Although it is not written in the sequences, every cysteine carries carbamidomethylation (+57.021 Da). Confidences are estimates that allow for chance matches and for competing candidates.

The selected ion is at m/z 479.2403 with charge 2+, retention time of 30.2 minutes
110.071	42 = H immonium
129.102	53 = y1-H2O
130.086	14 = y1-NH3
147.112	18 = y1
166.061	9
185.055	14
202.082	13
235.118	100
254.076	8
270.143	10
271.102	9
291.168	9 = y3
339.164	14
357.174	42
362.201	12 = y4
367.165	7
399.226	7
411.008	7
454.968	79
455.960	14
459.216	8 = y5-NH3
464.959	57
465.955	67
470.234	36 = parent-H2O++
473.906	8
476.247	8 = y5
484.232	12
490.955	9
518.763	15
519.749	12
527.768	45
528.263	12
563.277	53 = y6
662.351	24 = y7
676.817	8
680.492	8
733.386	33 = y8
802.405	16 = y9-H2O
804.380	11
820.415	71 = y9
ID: HSAVSNAGSK, near certain
Modified residues: none
Molecular formula: C38H64N14O15
Calculated mass: 956.4676 Da
Precursor mass error: -1.6 ppm
Bonds covered: 8 of 9
Residues the ladder does not order: G8-S9

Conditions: This one is from Homo sapiens. Peptide fragmentation: HCD.